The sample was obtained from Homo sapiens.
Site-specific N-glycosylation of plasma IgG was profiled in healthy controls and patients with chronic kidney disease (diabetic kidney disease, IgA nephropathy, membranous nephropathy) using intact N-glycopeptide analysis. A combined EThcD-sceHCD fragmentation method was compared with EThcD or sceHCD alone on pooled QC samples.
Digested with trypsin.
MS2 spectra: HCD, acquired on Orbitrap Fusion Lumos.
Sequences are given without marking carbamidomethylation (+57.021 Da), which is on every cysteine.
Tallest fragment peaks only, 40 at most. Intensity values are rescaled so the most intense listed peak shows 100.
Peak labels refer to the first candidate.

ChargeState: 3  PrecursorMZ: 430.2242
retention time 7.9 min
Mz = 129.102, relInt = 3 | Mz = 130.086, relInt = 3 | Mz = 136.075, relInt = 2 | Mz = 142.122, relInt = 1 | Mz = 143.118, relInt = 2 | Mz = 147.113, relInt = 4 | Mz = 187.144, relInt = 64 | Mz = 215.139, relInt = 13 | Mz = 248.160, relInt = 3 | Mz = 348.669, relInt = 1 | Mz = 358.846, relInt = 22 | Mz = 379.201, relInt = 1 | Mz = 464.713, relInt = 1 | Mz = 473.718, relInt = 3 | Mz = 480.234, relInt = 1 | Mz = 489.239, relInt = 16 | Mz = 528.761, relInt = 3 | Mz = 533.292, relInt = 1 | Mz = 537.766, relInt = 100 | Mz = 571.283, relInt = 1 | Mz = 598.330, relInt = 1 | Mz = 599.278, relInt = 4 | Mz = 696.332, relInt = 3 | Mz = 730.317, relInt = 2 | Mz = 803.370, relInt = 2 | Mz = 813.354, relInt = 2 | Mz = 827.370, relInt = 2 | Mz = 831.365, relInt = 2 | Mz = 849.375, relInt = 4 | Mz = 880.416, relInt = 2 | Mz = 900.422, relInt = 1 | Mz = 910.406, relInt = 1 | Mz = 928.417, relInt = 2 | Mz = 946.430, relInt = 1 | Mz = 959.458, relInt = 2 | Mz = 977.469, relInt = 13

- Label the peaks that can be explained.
  147.113 y1+ | 248.160 y2+ | 379.201 y3+ | 880.416 y7+ | 977.469 y8+ | 489.239 y8++ | 537.766 y9++ | 358.846 y9+++ | 215.139 b2+ | 129.102 y1-H2O+ | 130.086 y1-NH3+ | 959.458 y8-H2O+ | 480.234 y8-H2O++ | 528.761 y9-H2O++ | 187.144 a2+ | 599.278 int(PSREE) | 696.332 int(PPSREE) | 730.317 int(PSREEM)

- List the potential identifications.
  1) TLPPSREEMTK [0.99]